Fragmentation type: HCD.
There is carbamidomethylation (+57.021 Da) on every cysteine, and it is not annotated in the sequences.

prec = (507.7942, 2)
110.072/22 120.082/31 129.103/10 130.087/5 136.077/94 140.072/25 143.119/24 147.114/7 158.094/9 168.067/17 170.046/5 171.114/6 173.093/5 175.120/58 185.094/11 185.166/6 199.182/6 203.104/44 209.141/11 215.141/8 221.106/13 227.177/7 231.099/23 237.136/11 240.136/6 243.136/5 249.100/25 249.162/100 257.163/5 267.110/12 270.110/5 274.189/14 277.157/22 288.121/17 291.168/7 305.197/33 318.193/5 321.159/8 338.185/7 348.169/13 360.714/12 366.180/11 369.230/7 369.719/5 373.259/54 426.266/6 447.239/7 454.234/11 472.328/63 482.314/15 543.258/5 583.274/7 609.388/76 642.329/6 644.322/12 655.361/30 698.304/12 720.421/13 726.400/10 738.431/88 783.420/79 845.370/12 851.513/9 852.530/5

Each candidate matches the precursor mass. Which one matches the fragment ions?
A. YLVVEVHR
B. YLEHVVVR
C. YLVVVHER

YLEHVVVR (B). Match counts for b and y ions: 6 for A, 13 for B and 6 for C.

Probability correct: 99%
Fragment annotation:
110.072 immonium H
136.077 immonium Y
158.094 y1-NH3
175.120 y1
209.141 internal-HV-CO
215.141 internal-LE-CO
237.136 internal-HV
243.136 internal-LE
249.100 internal-EH-H2O
249.162 a2
257.163 y2-NH3
267.110 internal-EH
274.189 y2
277.157 b2
305.197 y5++
348.169 internal-EHV-H2O
360.714 y6-H2O++
366.180 internal-EHV
369.719 y6++
373.259 y3
426.266 y7++
472.328 y4
543.258 b4
609.388 y5
642.329 b5
720.421 y6-H2O
738.431 y6
851.513 y7